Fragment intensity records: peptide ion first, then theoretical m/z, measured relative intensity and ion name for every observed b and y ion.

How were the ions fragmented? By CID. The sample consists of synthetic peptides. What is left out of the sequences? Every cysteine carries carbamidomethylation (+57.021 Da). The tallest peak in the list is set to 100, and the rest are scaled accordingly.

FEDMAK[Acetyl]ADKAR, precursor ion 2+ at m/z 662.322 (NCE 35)
246.156 8 y2
277.118 11 b2
365.714 7 y6^2+
374.251 59 y3
392.145 41 b3
401.233 12 y7^2+
418.186 4 b7^2+
466.753 53 y8^2+
475.700 1 b8^2+
489.278 28 y4
523.186 4 b4
524.266 100 y9^2+
539.747 4 b9^2+
560.315 71 y5
575.266 3 b10^2+
588.788 18 y10^2+
594.223 12 b5
730.421 64 y6
764.328 13 b6
801.458 62 y7
835.365 9 b7
932.498 28 y8
950.392 26 b8
1047.525 40 y9
1078.487 5 b9
1149.525 11 b10
1176.568 4 y10

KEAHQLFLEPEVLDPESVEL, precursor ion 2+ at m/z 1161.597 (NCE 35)
466.241 1 b4
594.299 2 b5
673.340 40 y6
707.383 5 b6
711.375 1 b12^2+
767.917 1 b13^2+
788.367 5 y7
825.430 4 b14^2+
854.452 7 b7
873.957 1 b15^2+
901.451 4 y8
938.478 10 b16^2+
967.536 25 b8
981.994 10 b17^2+
1000.520 2 y9
1031.528 48 b18^2+
1033.028 2 y18^2+
1096.050 43 b19^2+
1096.579 100 b9
1097.549 28 y19^2+
1129.562 4 y10
1226.615 47 y11
1322.674 5 b11
1355.658 10 y12
1421.742 12 b12
1468.742 5 y13
1534.826 17 b13
1615.810 3 y14
1649.853 72 b14

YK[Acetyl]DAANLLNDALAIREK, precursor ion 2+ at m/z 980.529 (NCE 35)
334.176 6 b2
432.257 21 y3
449.203 18 b3
515.288 1 y9^2+
520.240 8 b4
545.341 17 y4
580.783 2 b10^2+
591.277 6 b5
616.378 38 y5
628.372 2 y11^2+
672.843 6 b12^2+
685.394 3 y12^2+
705.320 6 b6
720.912 3 y13^2+
729.462 19 y6
756.431 48 y14^2+
800.499 100 y7
813.944 25 y15^2+
818.404 17 b7
842.954 3 b15^2+
898.997 12 y16^2+
907.476 9 b16^2+
915.526 27 y8
931.488 12 b8
1029.569 49 y9
1045.531 6 b9
1142.653 56 y10
1160.558 34 b10
1231.595 7 b11
1255.737 28 y11
1344.679 10 b12
1369.780 34 y12
1415.717 6 b13
1440.817 22 y13
1511.854 25 y14
1528.801 9 b14
1626.881 23 y15
1684.902 4 b15
1813.944 2 b16

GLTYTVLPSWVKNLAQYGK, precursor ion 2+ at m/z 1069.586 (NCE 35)
367.198 3 y3
495.256 2 y4
566.293 2 y5
635.340 3 b6
679.377 2 y6
695.878 3 y12^2+
730.401 10 b13^2+
748.424 3 b7
752.420 4 y13^2+
793.420 5 y7
801.954 3 y14^2+
852.478 5 y15^2+
921.515 7 y8
934.009 7 y16^2+
968.022 2 b17^2+
984.533 5 y17^2+
996.533 2 b18^2+
1020.584 5 y9
1206.663 3 y10
1217.656 2 b11
1293.695 4 y11
1390.748 100 y12
1503.832 24 y13
1572.878 3 b14
1602.900 5 y14
1643.916 4 b15
1703.948 2 y15
1771.974 5 b16
1935.037 1 b17

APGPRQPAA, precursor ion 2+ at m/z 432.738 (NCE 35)
169.097 7 b2
226.119 2 b3
240.140 1 b5^2+
258.145 9 y3
304.169 16 b6^2+
348.693 18 y7^2+
352.696 24 b7^2+
388.214 100 b8^2+
397.219 73 y8^2+
479.272 2 b5
607.331 16 b6
639.357 5 y6
696.379 19 y7
775.421 2 b8
793.432 1 y8

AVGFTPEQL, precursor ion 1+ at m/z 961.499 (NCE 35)
476.250 4 b5
486.256 100 y4
587.304 24 y5
702.346 8 b7
734.372 5 y6
791.393 26 y7
830.404 34 b8
890.462 2 y8

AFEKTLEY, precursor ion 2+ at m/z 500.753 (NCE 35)
182.081 41 y1
219.113 30 b2
311.124 8 y2
345.695 1 b6^2+
348.155 7 b3
410.216 7 b7^2+
424.208 2 y3
465.234 11 y7^2+
476.250 3 b4
525.255 4 y4
577.298 3 b5
653.350 20 y5
690.382 22 b6
782.393 85 y6
819.425 100 b7